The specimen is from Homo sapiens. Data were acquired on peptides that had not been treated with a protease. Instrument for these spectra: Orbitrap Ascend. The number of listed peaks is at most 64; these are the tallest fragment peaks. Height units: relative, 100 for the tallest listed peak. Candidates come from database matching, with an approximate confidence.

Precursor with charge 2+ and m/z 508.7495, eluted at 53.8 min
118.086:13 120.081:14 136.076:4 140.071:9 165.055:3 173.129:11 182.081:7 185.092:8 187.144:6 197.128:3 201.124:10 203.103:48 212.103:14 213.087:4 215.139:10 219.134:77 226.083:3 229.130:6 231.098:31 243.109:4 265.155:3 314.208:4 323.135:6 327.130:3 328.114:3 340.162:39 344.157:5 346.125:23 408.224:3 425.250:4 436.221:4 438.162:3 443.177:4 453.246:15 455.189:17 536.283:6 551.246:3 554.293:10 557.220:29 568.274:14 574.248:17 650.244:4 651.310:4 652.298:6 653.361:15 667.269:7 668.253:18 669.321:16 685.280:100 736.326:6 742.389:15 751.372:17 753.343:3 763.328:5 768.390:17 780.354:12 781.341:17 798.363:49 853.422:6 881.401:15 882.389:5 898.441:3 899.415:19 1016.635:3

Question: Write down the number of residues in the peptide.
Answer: 9 residues in total.

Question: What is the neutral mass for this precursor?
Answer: A neutral mass of 1015.484 Da follows from (m/z − 1.00728) × 2.

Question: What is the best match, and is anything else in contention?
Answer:
  TEDPNQLTV (firm, 99%)

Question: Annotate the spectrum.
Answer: 118.086: y1+ | 219.134: y2+ | 231.098: b2+ | 346.125: b3+ | 443.177: b4+ | 557.220: b5+ | 685.280: b6+ | 798.363: b7+ | 899.415: b8+ | 201.124: y2-H2O+ | 314.208: y3-H2O+ | 653.361: y6-H2O+ | 768.390: y7-H2O+ | 213.087: b2-H2O+ | 328.114: b3-H2O+ | 667.269: b6-H2O+ | 668.253: b6-NH3+ | 780.354: b7-H2O+ | 781.341: b7-NH3+ | 881.401: b8-H2O+ | 882.389: b8-NH3+ | 203.103: a2+ | 187.144: internal LT-CO | 197.128: internal LT-H2O | 212.103: internal PN | 215.139: internal LT | 243.109: internal NQ | 327.130: internal DPN | 340.162: internal PNQ | 453.246: internal PNQL | 455.189: internal DPNQ | 554.293: internal PNQLT

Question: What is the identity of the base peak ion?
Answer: That's b6+ at m/z 685.280, in other words the first 6 residues (TEDPNQ), charge 1+.

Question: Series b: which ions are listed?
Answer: b2, b3, b4, b5, b6, b7 and b8.

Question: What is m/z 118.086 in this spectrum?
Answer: At m/z 118.086: y1+, corresponding to the last residue (V), charge 1+.

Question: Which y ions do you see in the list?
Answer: y1 and y2.